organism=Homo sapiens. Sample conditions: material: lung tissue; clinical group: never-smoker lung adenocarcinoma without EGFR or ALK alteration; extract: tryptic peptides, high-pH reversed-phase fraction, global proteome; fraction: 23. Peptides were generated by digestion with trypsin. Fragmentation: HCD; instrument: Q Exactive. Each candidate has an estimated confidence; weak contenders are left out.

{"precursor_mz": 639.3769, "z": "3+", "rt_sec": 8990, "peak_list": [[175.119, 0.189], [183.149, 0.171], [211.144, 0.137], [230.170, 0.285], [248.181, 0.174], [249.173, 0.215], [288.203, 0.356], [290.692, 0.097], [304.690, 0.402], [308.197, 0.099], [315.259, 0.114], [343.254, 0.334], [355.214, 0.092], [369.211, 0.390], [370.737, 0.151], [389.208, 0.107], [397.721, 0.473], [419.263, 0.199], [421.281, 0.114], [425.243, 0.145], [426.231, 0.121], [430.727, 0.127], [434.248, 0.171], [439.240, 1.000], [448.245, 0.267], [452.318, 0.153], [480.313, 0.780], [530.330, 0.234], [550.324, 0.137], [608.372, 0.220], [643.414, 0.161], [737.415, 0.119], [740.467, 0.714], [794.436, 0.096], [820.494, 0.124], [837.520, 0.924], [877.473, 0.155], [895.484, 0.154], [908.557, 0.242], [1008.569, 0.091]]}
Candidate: [+229.1629]-LHQEGTLAPPILELR
How sure: 0.99
Close rivals: n/a
Mods: a TMT 6/10/11-plex tag on the N-terminus | Formula: C84[13C]4H147N22[15N]O24 | Precursor mass error: -0.3 ppm | Matched intensity: 89% | Bond coverage: 13 of 14 | From protein: Engulfment and cell motility protein 3 (ELMO3, Q96BJ8) | Taxon: Homo sapiens
Annotation: 175.119 = y1; 183.149 = int(PI-CO); 211.144 = int(PI); 230.170 = cleaved tag; 288.203 = y2; 304.690 = b3++; 308.197 = int(PPI); 315.259 = a1; 343.254 = b1; 369.211 = b4++; 370.737 = y6++; 389.208 = b5-NH3++; 397.721 = b5++; 419.263 = y7++; 421.281 = int(PPIL); 439.240 = b6-H2O++; 448.245 = b6++; 452.318 = a2; 480.313 = b2; 530.330 = y4; 550.324 = int(PPILE); 608.372 = b3; 643.414 = y5; 737.415 = b4; 740.467 = y6; 794.436 = b5; 820.494 = y7-NH3; 837.520 = y7; 877.473 = b6-H2O; 895.484 = b6; 908.557 = y8; 1008.569 = b7